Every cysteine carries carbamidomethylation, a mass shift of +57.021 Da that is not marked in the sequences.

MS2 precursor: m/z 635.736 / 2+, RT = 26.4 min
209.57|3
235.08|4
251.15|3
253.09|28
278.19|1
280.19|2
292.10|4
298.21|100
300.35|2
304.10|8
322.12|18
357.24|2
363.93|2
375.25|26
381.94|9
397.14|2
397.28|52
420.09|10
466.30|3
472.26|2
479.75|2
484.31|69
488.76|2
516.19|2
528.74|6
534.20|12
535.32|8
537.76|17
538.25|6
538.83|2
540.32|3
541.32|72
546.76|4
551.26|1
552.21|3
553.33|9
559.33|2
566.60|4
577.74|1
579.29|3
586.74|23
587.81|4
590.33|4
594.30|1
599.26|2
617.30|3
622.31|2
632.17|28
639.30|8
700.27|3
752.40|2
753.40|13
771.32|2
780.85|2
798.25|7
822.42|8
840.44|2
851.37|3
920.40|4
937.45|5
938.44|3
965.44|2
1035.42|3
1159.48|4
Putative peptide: HDS(ph)PDPS(ph)PPR(+6)
P(correct): 0.99
Mods: phosphorylation on S3, phosphorylation on S7 and a heavy SILAC label on R10; Formula: C40[13C]6H71N15O23P2; Calculated monoisotopic mass: 1269.4524 Da; Share of listed intensity explained: 37%; Backbone bonds with an ion: 5 of 9; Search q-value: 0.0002; Protein: BUD13 homolog (BUD13, Q9BRD0); Organism: Homo sapiens; Observed mass: 1269.457 Da
Peak identities: 278.19 = y2, 375.25 = y3, 639.30 = y5, 851.37 = y7, 253.09 = b2, 420.09 = b3, 632.17 = b5, 357.24 = y3-H2O, 541.32 = y5-H3PO4, 753.40 = y7-H3PO4, 920.40 = y8-H3PO4, 1035.42 = y9-H3PO4, 235.08 = b2-H2O, 322.12 = b3-H3PO4, 534.20 = b5-H3PO4, 798.25 = b7-H3PO4

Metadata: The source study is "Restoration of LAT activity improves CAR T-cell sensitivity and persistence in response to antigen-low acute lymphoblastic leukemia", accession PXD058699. Sample from Homo sapiens. Recorded for this sample: strain: Jurkat (CD22BBz CAR clone) co-incubated with NALM6; material: cells; time: 15 min co-incubation; extract: phosphopeptides (TiO2 and Fe-NTA enrichment); fraction: high pH fraction 11. Proteins were cut into peptides with trypsin. Mass spectrometer Q Exactive HF-X, fragmentation HCD.